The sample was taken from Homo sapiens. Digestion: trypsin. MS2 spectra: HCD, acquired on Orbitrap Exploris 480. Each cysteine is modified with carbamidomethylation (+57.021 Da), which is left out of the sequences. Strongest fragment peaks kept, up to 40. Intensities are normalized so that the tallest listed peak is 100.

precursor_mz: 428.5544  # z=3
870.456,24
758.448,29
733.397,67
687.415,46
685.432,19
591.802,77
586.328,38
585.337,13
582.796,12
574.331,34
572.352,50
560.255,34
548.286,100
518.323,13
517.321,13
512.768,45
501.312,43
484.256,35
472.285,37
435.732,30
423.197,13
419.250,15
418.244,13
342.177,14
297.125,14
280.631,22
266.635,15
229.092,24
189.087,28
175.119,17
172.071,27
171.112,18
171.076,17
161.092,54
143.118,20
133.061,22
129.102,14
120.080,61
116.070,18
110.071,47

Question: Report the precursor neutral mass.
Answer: Result 1282.641 Da; calc: (m/z − 1.00728) × 3.

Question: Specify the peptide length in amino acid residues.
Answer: 12 amino acid residues.

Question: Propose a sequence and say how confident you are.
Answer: TSAGPHFNPLSR
Confidence: 99%
Other possibilities: none close

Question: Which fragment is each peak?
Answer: 548.29 (y10^2+), 591.80 (y11^2+), 733.40 (y6), 120.08 (F immonium), 161.09 (a2), 110.07 (H immonium), 512.77 (y9^2+), 586.33 (y5), 472.29 (y4), 484.26 (y8^2+), 435.73 (y7^2+), 189.09 (b2), 870.46 (y7), 175.12 (y1), 171.08 (b2-H2O), 582.80 (y11-H2O^2+)